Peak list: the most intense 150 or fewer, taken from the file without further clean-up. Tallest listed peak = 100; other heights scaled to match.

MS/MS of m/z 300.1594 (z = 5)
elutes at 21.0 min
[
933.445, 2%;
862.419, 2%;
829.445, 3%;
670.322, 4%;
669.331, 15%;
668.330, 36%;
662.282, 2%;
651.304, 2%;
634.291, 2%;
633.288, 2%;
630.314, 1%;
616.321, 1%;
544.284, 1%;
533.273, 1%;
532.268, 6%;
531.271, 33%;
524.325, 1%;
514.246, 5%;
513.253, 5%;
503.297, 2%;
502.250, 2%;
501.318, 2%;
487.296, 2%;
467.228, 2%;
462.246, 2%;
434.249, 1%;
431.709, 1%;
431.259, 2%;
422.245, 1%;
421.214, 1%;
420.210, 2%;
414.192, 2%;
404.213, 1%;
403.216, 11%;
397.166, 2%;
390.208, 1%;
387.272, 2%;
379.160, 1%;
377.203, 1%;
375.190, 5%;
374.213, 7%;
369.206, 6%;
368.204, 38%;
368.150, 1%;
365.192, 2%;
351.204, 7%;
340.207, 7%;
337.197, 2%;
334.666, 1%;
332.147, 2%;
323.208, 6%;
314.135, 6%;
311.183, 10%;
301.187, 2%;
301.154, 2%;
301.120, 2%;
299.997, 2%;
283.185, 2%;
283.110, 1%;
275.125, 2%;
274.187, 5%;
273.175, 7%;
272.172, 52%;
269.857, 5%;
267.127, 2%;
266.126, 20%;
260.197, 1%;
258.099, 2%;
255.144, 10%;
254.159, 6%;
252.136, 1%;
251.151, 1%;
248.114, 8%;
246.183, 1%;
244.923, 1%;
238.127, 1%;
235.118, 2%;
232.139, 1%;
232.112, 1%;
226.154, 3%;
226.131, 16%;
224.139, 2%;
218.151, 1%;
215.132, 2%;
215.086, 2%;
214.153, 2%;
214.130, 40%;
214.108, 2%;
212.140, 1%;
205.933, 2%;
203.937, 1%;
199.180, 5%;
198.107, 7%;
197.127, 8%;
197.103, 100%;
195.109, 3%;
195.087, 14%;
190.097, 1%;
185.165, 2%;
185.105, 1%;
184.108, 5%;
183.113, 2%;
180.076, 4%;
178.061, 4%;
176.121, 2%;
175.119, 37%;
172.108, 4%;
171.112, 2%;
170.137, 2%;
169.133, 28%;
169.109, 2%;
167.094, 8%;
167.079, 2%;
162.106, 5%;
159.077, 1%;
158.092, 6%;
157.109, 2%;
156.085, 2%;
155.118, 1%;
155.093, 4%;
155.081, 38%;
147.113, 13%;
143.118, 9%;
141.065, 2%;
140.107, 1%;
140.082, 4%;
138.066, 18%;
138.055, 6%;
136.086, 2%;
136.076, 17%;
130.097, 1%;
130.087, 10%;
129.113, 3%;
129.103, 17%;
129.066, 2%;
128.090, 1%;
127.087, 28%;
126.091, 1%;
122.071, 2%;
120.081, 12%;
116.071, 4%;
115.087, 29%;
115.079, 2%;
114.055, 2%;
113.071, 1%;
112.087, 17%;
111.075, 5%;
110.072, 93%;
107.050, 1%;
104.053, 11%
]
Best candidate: GRPGPVAGHHQMPR, probability 99%
Modified residues: none
Formula: C63H101N25O16S
Matched intensity: 69%
Cleavages seen: 10 of 13
Protein: Protein transport protein Sec31A (SEC31A, O94979)
Labelled peaks: 104.053 (imm. M); 110.072 (imm. H); 111.075 (imm. H 13C); 112.087 (imm. R-NH3); 127.087 (int PG-CO); 128.090 (int PG-CO 13C); 129.066 (int AG); 129.113 (imm. R); 143.118 (int VA-CO); 155.081 (int PG); 156.085 (int PG 13C); 157.109 (y1-H2O); 158.092 (y1-NH3); 167.094 (int GH-CO); 169.133 (int PV-CO); 170.137 (int PV-CO 13C); 171.112 (int VA); 175.119 (y1); 176.121 (y1 13C); 195.087 (int GH); 197.103 (b2-NH3); 197.127 (int PV); 198.107 (b2-NH3 13C); 214.130 (b2); 215.132 (b2 13C); 252.136 (int PGP); 254.159 (y2-H2O); 255.144 (y2-NH3); 266.126 (int HQ); 267.127 (int HQ 13C); 272.172 (y2); 273.175 (y2 13C); 275.125 (int HH); 283.185 (a3); 311.183 (b3); 332.147 (int GHH); 334.666 (y5²⁺); 340.207 (a4); 351.204 (int PGPV); 365.192 (int VAGH); 368.204 (b4); 369.206 (b4 13C); 397.166 (int HQM); 403.216 (y3); 431.709 (y7²⁺); 462.246 (int PVAGH); 467.228 (y8²⁺); 514.246 (y4-NH3); 531.271 (y4); 651.304 (y5-NH3); 668.330 (y5); 669.331 (y5 13C); 829.445 (b9); 933.445 (y8)

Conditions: Species of origin: Homo sapiens. The sample: material: cell line; strain: OVCAR5. Digestion: trypsin. The spectra were recorded with HCD fragmentation.